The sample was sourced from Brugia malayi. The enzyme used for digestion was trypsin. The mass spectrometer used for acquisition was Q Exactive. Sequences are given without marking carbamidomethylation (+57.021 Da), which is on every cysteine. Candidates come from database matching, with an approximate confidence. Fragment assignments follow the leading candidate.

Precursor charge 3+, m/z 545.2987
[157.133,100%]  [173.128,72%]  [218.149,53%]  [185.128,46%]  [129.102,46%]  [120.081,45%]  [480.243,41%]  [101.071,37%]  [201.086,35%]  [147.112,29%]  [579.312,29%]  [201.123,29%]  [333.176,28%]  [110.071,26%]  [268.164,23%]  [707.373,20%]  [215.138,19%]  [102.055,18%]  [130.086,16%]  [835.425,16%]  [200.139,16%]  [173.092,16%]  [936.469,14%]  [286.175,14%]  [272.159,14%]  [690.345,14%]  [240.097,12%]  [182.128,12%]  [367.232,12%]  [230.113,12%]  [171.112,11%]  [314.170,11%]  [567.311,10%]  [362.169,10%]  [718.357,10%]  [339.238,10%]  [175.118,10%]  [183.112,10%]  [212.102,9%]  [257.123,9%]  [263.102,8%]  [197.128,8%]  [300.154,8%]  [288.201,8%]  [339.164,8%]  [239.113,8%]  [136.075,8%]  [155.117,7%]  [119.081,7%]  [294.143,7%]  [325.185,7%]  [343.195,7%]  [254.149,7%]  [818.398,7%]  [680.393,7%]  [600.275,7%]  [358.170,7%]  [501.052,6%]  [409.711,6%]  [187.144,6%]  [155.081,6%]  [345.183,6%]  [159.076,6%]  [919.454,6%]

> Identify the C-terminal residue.
Lysine, K.

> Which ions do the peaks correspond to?
Imm-Q at 101.071; Imm-E at 102.055; Imm-F at 120.081; y1-18 at 129.102; y1-17 at 130.086; y1 at 147.112; a2 at 157.133; internal-VA at 171.112; internal-AE-28 at 173.092; b2 at 185.128; internal-LT-28 at 187.144; internal-LT-18 at 197.128; y2-18 at 200.139; internal-AE at 201.086; y2-17 at 201.123; internal-TQ-18 at 212.102; internal-LT at 215.138; y2 at 218.149; internal-TQ at 230.113; internal-TVA-18 at 254.149; internal-QQ at 257.123; internal-FD at 263.102; b3-18 at 268.164; internal-TVA at 272.159; b3 at 286.175; internal-VAE at 300.154; internal-AEL at 314.170; internal-LTQ-18 at 325.185; y3 at 333.176; internal-LTQ at 343.195; y6-18^2 at 345.183; internal-TQQ at 358.170; internal-VFD at 362.169; b4-18 at 367.232; y4 at 480.243; b6-18 at 567.311; y5 at 579.312; b7-18 at 680.393; y6-17 at 690.345; y6 at 707.373; y7-17 at 818.398; y7 at 835.425; y8-17 at 919.454; y8 at 936.469

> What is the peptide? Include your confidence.
ALTVAELTQQVFDAK
Confidence: 99%
Not ruled out: none

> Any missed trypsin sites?
Missed cleavages: none.

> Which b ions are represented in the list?
b2 and b3.

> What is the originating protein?
Tubulin beta chain (Bma-tbb-6, A0A0J9XTX5), residues 283 to 297; it is shared, with other genes numbering 1.